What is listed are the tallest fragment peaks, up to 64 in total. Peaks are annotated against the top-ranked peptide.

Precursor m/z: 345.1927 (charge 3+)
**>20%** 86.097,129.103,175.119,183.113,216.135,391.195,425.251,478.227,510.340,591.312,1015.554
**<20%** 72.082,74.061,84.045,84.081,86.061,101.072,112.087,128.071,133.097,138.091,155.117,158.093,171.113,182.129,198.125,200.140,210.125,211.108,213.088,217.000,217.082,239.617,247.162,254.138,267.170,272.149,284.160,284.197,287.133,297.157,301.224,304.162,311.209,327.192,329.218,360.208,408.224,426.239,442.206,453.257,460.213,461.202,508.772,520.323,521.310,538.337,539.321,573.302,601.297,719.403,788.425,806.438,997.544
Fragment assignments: y4 478.227 | L/I immonium 86.097 | y5 591.312 | int SK 216.135 | y3 391.195 | b4-H2O 425.251 | y1 175.119 | y7 806.438 | V immonium 72.082 | b2-H2O 210.125 | K-NH3 immonium 84.081 | E-H2O immonium 84.045 | b5-H2O 538.337 | b5-NH3 539.321 | y4-H2O 460.213 | b4-NH3 426.239 | a2 200.140 | y2 304.162 | y6^2 360.208 | int SK-H2O 198.125 | a1 101.072 | b3-H2O 297.157 | int SKI 329.218 | y1-NH3 158.093 | y4-NH3 461.202 | b2-NH3 211.108 | y7-H2O 788.425 | int SKI-H2O 311.209 | int SE 217.082 | y5-H2O 573.302 | y6 719.403 | y8^2 453.257 | y4^2 239.617 | R-NH3 immonium 112.087 | y2-NH3 287.133
Assignment: QVSKISSER
P(correct): 0.99
PTMs: none
Molecular formula: C42H76N14O16
Monoisotopic mass: 1032.5564 Da
Precursor error: -0.1 ppm
Share of listed intensity explained: 61%
Cleavages seen: 8 of 8
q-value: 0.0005
Organism: Homo sapiens
Order taken from the database: none

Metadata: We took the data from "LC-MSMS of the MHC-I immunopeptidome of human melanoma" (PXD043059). Source species: Homo sapiens. Recorded for this sample: extract: MHC class I immunoprecipitated peptides. The workflow contained no protease digestion step. What were the spectra measured on? orbitrap.